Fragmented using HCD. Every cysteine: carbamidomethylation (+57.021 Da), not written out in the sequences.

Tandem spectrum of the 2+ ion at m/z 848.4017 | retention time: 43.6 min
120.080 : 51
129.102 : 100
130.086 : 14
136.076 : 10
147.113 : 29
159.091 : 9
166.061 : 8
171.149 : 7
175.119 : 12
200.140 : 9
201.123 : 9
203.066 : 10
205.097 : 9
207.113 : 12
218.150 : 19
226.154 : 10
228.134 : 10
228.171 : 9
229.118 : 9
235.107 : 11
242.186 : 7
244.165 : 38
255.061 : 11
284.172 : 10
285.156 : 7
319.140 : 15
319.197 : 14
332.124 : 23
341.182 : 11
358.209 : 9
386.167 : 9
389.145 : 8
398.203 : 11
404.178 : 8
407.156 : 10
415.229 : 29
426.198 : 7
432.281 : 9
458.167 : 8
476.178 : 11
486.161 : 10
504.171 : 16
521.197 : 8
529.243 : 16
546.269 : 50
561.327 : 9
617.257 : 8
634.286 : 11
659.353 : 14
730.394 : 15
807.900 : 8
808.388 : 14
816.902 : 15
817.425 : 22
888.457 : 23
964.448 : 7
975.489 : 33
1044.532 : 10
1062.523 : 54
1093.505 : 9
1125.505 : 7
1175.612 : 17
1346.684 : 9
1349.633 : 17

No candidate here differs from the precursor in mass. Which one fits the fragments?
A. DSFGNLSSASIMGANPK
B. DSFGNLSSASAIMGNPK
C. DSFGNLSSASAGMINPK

B, which is DSFGNLSSASAIMGNPK.

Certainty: almost certain
What each peak is:
| m/z | ion |
|---|---|
| 120.080 | F immonium |
| 129.102 | y1-H2O |
| 130.086 | y1-NH3 |
| 147.113 | y1 |
| 200.140 | int(NL-CO) |
| 201.123 | int(LS) |
| 203.066 | b2 |
| 205.097 | int(FG) |
| 207.113 | int(SF-CO) |
| 226.154 | y2-H2O |
| 228.134 | int(NL) |
| 235.107 | int(SF) |
| 244.165 | y2 |
| 285.156 | int(GNL) |
| 319.140 | int(FGN) |
| 332.124 | b3-H2O |
| 341.182 | y3-NH3 |
| 358.209 | y3 |
| 389.145 | b4-H2O |
| 398.203 | y4-NH3 |
| 407.156 | b4 |
| 415.229 | y4 |
| 504.171 | b5-NH3 |
| 521.197 | b5 |
| 529.243 | y5-NH3 |
| 546.269 | y5 |
| 617.257 | b6-NH3 |
| 634.286 | b6 |
| 659.353 | y6 |
| 730.394 | y7 |
| 817.425 | y8 |
| 888.457 | y9 |
| 975.489 | y10 |
| 1062.523 | y11 |
| 1175.612 | y12 |
| 1346.684 | y14 |